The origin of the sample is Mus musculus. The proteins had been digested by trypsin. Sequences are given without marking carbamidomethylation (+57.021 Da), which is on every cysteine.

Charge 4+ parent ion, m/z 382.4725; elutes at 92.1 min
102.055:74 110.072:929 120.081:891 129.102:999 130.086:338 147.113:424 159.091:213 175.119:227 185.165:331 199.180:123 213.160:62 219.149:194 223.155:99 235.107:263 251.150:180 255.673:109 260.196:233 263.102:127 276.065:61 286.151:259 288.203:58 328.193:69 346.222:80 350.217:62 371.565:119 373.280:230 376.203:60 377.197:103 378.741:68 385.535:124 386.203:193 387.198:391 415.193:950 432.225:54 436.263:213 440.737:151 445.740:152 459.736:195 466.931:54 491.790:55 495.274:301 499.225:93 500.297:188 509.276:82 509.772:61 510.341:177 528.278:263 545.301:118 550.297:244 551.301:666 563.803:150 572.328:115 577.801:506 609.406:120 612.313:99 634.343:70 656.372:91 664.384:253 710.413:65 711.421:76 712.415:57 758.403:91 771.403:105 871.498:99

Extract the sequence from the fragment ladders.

Precursor at m/z 382.4725 and 4+, hence neutral mass 1525.861 Da.

The y-ion series, read from the C-terminus, with a start of 19.018 (water plus a proton):
y1 147.113: +128.095 = K
y2 260.196: +113.083 = L/I
y3 373.280: +113.084 = L/I
y4 510.341: +137.061 = H
y5 609.406: +99.065 = V
y7 871.498: +262.092 = maybe D + F, or M + M; order not shown
Final y -> MH+: 655.37 = a gap of unknown composition

Stepping through the b ions from the N-terminus, beginning from a proton (1.007):
b2 286.151: +285.144 = maybe E + R, or V + W; order not shown
b3 415.193: +129.042 = E
b4 528.278: +113.085 = L/I
b5 656.372: +128.094 = K
b6 771.403: +115.031 = D

Between the cleavages of b 771.403 and y 609.406, by the precursor mass: 147.07 = F

That gives <285.144>ELKDFVHLLK; these steps do not settle the rest. Mass does not tell L from I, so L stands for either.

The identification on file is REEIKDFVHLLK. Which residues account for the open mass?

Gap 285.144 -> RE (285.144)
Whole peptide: calculated 1525.862 Da, measured 1525.861.

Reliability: 0.99
Annotated peaks:
129.102: y1-H2O
415.193: b3
110.072: imm H
120.081: imm F
577.801: b9++
147.113: y1
387.198: a3
130.086: y1-NH3
528.278: b4
235.107: int. DF-CO
286.151: b2
260.196: y2
373.280: y3
459.736: b7++
386.203: b6++
251.150: int. HL
510.341: y4
263.102: int. DF
385.535: b9+++
609.406: y5
371.565: y9+++
255.673: y4++
771.403: b6
377.197: b6-H2O++
223.155: int. HL-CO
871.498: y7
499.225: int. DFVH
656.372: b5
509.276: b8++
102.055: imm E
634.343: b10++
378.741: y6++
350.217: int. VHL
491.790: y8-NH3++